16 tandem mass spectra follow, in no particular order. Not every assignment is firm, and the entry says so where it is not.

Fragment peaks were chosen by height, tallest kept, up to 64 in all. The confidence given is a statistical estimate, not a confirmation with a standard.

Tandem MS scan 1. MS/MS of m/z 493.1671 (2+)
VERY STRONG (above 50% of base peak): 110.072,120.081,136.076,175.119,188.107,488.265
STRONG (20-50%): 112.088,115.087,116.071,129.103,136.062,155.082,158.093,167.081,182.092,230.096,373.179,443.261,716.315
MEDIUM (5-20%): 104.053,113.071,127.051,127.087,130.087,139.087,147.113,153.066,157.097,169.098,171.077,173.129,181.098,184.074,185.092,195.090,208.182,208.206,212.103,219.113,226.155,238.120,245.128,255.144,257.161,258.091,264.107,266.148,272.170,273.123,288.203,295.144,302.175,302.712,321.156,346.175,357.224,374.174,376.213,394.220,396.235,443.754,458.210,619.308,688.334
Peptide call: TS(+79.97)MMS(+79.97)LR, low / T(+79.97)SMMS(+79.97)LR, very low
Precursor neutral mass: 984.320 Da
Fragment assignments (first sequence):
mz,ion
104.053,M immonium
112.088,R-NH3 immonium
158.093,y1-NH3
171.077,b2-H3PO4
175.119,y1
288.203,y2
357.224,y3-H3PO4
488.265,y4-H3PO4
619.308,y5-H3PO4

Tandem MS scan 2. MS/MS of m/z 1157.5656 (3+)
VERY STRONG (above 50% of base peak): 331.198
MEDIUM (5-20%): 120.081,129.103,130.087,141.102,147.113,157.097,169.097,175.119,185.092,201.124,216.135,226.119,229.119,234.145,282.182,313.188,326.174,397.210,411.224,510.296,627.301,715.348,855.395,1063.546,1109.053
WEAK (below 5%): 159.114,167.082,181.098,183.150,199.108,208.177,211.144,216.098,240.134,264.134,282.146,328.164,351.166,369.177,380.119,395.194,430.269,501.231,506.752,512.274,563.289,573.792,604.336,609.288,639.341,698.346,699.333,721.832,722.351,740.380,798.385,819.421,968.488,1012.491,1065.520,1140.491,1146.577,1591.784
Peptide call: no peptide assigned
Precursor neutral mass: 3469.675 Da

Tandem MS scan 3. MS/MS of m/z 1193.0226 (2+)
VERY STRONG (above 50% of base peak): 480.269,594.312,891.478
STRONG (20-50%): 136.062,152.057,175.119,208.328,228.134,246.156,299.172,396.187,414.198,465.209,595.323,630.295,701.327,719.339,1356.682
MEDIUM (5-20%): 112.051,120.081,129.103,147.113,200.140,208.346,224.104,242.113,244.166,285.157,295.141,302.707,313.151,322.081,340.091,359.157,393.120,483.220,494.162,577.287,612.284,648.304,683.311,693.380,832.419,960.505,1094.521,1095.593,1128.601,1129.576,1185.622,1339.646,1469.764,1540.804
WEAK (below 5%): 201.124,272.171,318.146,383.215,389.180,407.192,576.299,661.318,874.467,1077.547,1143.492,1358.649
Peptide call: none found
Precursor neutral mass: 2384.031 Da

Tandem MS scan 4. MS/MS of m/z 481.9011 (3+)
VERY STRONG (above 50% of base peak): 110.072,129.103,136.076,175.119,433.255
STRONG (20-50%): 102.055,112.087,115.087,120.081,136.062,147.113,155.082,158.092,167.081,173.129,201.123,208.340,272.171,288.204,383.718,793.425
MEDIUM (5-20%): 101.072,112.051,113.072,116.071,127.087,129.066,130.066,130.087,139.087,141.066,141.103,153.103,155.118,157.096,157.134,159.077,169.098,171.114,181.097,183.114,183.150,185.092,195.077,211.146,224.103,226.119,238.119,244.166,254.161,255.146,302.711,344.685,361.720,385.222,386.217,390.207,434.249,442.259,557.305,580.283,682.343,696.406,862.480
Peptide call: none found
Precursor neutral mass: 1442.681 Da

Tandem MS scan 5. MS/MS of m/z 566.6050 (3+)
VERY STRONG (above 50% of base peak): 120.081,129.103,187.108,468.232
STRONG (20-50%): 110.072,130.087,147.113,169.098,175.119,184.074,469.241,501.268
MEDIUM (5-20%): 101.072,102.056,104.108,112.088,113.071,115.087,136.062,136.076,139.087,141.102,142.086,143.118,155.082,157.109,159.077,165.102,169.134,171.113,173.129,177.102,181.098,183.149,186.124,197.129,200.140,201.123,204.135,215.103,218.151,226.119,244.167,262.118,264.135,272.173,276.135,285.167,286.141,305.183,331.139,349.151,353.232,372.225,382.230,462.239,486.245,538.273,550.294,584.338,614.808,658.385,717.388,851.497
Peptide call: not identified
Precursor neutral mass: 1696.793 Da

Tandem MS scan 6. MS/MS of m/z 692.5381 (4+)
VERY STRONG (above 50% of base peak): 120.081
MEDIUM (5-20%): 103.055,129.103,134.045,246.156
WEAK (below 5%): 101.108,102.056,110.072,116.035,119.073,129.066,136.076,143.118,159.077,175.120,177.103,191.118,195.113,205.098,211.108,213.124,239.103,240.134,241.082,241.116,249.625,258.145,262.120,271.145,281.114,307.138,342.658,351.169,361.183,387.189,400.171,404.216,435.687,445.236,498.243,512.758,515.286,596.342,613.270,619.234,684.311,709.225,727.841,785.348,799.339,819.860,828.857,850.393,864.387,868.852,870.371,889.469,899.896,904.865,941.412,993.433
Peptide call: no reliable match
Precursor neutral mass: 2766.123 Da

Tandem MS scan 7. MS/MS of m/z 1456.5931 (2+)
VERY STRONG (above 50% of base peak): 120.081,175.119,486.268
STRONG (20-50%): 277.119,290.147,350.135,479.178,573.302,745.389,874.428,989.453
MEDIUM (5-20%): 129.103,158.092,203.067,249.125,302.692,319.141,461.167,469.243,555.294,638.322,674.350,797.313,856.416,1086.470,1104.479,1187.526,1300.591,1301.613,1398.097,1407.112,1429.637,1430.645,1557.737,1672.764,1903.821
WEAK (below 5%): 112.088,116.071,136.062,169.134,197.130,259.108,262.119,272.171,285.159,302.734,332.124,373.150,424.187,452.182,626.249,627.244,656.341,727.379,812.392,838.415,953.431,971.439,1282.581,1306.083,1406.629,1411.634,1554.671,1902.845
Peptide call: not identified
Precursor neutral mass: 2911.172 Da

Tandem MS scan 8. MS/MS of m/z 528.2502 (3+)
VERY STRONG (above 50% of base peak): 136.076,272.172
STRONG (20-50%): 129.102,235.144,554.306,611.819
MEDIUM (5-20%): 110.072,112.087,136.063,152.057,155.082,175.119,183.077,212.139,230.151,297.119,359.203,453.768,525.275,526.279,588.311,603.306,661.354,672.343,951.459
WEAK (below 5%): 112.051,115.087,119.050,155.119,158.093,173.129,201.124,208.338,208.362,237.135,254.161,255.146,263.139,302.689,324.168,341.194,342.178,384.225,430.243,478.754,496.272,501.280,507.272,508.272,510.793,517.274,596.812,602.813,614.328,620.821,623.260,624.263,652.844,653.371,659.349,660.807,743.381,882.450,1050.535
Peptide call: YVDSNPRPS(+79.97)KSPR, moderate / YVDSNPRPSKS(+79.97)PR, very low
Precursor neutral mass: 1581.729 Da
Fragment assignments (first sequence):
mz,ion
112.087,R-NH3 immonium
136.076,Y immonium
158.093,y1-NH3
175.119,y1
235.144,a2
254.161,y2-H2O
255.146,y2-NH3
263.139,b2
272.172,y2
341.194,y3-H2O
342.178,y3-NH3
359.203,y3
453.768,y8-H3PO4^2
510.793,y9-H3PO4^2
554.306,y10-H3PO4^2
611.819,y11-H3PO4^2
653.371,y6-H3PO4
660.807,y11^2
661.354,y12-H3PO4^2

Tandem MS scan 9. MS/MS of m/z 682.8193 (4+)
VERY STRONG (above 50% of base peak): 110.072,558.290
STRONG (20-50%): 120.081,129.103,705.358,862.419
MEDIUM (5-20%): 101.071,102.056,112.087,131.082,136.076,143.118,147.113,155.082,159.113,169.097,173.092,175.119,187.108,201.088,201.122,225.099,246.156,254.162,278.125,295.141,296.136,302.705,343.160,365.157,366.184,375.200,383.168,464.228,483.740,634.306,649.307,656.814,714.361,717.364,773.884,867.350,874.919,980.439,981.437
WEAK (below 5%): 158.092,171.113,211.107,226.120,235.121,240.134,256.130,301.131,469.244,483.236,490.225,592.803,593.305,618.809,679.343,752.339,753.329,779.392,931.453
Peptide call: no peptide assigned
Precursor neutral mass: 2727.248 Da

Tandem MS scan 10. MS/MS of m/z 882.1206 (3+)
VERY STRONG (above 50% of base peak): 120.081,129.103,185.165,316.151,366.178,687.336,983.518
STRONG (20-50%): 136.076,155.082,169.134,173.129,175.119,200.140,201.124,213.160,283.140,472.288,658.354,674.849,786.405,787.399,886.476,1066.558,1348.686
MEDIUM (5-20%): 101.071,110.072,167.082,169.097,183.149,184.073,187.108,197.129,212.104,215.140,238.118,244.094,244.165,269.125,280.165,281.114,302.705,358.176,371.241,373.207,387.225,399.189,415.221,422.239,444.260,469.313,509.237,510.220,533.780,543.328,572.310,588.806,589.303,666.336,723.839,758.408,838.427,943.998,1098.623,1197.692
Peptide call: LVAKPPYTLDVPGQT(+79.97)PVEGETPVR via the M+1 peak, very high
PTMs: phosphorylation on T15
Bonds covered: 9 of 23
Precursor neutral mass: 2643.340 Da (M+1 peak)
Fragment assignments:
mz,ion
101.071,Q immonium
136.076,Y immonium
175.119,y1
185.165,a2
213.160,b2
283.140,internal PGQ
358.176,internal PPY
371.241,y3
472.288,y4
533.780,y10-H3PO4^2
572.310,internal PPYTL
658.354,y6
674.849,y13-H3PO4^2
687.336,internal PPYTLD
723.839,y13^2
787.399,y7
983.518,y9
1066.558,y10-H3PO4
1098.623,b10
1197.692,b11
1348.686,y13-H3PO4

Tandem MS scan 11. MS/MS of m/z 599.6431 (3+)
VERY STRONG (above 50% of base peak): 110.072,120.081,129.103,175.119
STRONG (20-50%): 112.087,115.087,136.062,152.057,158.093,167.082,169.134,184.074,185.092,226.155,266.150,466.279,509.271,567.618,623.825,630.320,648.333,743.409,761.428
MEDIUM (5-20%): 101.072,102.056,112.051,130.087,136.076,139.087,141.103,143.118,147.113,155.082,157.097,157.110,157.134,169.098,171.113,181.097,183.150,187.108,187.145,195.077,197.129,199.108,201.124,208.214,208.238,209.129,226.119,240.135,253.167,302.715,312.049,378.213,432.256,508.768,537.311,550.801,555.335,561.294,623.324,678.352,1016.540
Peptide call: none found
Precursor neutral mass: 1795.907 Da

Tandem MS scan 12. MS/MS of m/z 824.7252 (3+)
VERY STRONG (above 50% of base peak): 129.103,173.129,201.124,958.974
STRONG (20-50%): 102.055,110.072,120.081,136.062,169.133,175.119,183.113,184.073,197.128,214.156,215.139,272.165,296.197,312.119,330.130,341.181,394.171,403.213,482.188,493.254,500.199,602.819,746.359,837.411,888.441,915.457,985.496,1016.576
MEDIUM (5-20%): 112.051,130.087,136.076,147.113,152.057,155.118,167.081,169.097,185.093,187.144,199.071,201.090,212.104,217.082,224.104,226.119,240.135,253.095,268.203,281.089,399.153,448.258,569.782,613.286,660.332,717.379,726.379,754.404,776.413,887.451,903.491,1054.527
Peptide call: no peptide assigned
Precursor neutral mass: 2471.154 Da

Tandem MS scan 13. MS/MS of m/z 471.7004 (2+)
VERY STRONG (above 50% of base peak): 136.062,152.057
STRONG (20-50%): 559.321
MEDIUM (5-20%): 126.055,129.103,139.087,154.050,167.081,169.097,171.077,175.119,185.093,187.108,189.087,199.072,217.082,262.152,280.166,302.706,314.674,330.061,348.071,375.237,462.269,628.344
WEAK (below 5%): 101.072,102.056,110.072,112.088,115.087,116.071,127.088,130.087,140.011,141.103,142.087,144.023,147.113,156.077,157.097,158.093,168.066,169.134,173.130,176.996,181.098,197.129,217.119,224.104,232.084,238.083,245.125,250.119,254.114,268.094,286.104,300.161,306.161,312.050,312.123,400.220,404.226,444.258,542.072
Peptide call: SES(+79.97)PSISR, very high
PTMs: phosphorylation on S3
Bonds covered: 6 of 7
Precursor neutral mass: 941.386 Da
Fragment assignments:
mz,ion
102.056,E immonium
112.088,R-NH3 immonium
158.093,y1-NH3
175.119,y1
189.087,a2
199.072,b2-H2O
217.082,b2
245.125,y2-NH3
262.152,y2
280.166,y5^2
286.104,b3-H3PO4
314.674,y6-H3PO4^2
375.237,y3
444.258,y4-H2O
462.269,y4
559.321,y5
628.344,y6-H3PO4

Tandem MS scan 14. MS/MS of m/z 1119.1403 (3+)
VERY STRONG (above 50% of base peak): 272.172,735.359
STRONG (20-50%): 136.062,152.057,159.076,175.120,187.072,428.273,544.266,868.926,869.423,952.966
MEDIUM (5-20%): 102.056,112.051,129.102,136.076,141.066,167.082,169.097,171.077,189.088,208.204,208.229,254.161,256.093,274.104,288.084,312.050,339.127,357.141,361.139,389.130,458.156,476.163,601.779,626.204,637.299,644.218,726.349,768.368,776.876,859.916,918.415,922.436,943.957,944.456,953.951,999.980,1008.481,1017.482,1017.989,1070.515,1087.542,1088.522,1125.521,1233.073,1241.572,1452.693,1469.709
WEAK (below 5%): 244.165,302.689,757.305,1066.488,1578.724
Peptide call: unknown
Precursor neutral mass: 3354.399 Da

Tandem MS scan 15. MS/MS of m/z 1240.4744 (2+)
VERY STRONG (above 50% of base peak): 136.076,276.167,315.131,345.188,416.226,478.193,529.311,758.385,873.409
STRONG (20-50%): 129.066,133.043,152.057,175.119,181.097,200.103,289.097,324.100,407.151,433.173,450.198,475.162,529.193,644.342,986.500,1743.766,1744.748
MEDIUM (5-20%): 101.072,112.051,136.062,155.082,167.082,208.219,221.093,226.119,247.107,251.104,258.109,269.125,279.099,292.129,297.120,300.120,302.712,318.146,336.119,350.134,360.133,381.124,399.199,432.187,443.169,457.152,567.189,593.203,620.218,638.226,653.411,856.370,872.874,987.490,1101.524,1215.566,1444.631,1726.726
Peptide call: GAADYC(+57.02)PSDNDNDIDNDLAS(+79.97)TR via the M+1 peak, high / GAADYC(+57.02)PSDNDNDIDNDLAST(+79.97)R via the M+1 peak, very low
PTMs: carbamidomethylation on C6 and phosphorylation on S20
Bonds covered: 8 of 21
Precursor neutral mass: 2478.934 Da (M+1 peak)
Fragment assignments (first sequence):
mz,ion
101.072,a2
129.066,b2
133.043,C(cam) immonium
136.076,Y immonium
175.119,y1
200.103,b3
251.104,internal DY-CO
258.109,internal AAD
276.167,y2
279.099,internal DY
297.120,b4-H2O
300.120,internal PSD
315.131,b4
324.100,internal YC(+57.02)
345.188,y3-H3PO4
350.134,internal ADY
416.226,y4-H3PO4
443.169,y3
450.198,a5
478.193,b5
529.193,internal PSDND
529.311,y5-H3PO4
620.218,b6-H2O
638.226,b6
644.342,y6-H3PO4
758.385,y7-H3PO4
873.409,y8-H3PO4
986.500,y9-H3PO4
987.490,y9-H3PO4+i
1101.524,y10-H3PO4
1215.566,y11-H3PO4
1444.631,y13-H3PO4

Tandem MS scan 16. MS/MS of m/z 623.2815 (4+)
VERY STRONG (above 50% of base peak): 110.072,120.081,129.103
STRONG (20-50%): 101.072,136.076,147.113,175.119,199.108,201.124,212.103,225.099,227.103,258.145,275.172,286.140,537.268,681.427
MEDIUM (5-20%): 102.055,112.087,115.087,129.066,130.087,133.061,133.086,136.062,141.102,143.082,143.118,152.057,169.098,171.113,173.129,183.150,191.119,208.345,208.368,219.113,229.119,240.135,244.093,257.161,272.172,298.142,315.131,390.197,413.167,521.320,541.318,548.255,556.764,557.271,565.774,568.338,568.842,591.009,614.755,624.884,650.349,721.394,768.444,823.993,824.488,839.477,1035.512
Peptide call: no peptide assigned
Precursor neutral mass: 2489.097 Da

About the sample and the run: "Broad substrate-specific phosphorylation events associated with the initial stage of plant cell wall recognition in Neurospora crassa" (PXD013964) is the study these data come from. The sample was sourced from Neurospora crassa. The instrument was Q Exactive.